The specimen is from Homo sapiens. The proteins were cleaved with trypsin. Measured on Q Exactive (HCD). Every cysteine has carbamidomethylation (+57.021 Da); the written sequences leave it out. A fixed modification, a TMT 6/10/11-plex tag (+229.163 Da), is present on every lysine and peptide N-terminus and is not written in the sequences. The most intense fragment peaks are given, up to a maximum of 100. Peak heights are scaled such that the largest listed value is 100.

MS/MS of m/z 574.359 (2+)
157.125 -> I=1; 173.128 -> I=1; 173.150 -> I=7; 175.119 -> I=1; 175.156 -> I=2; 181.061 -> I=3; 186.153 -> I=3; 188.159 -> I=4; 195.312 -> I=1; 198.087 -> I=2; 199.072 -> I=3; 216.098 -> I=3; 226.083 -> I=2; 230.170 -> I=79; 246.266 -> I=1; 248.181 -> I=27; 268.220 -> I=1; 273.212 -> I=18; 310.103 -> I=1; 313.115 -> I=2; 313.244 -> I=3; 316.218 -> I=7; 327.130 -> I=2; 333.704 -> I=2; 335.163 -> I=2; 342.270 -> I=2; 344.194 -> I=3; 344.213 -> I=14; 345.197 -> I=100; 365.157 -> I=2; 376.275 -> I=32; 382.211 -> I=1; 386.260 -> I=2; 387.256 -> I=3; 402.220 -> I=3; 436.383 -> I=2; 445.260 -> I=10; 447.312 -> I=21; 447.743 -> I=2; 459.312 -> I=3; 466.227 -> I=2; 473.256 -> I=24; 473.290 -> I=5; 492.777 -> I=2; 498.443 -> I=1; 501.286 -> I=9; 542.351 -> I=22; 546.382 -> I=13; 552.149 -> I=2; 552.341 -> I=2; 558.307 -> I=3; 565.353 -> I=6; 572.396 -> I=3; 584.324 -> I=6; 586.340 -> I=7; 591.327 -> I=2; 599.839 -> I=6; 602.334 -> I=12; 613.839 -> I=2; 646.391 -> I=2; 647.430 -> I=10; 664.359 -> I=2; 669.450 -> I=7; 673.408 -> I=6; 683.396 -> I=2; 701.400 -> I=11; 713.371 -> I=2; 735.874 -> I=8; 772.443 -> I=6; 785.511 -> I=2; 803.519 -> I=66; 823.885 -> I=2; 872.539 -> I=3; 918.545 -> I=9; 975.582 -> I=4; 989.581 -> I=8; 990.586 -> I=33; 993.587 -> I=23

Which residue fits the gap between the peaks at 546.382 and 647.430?
The gap is 101.048, which matches threonine (T), residue mass 101.048.

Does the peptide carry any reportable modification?
No reportable modification.

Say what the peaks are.
230.170: tag ion
345.197: b1
376.275: y1
402.220: b2
447.312: y2
473.290: a3
501.286: b3
546.382: y3
565.353: parent-H2O^2
584.324: b4-H2O
602.334: b4
647.430: y4
673.408: a5
683.396: b5-H2O
701.400: b5
772.443: b6
785.511: y6-H2O
803.519: y6

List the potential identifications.
  DGVTVAK (0.99)

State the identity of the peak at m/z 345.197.
m/z 345.197 corresponds to b1, i.e. the first residue (D), charge 1+.

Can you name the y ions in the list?
y1, y2, y3, y4 and y6.

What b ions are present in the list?
b1, b2, b3, b4, b5 and b6.

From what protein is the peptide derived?
60 kDa heat shock protein, mitochondrial (HSPD1, P10809), residues 76 to 82.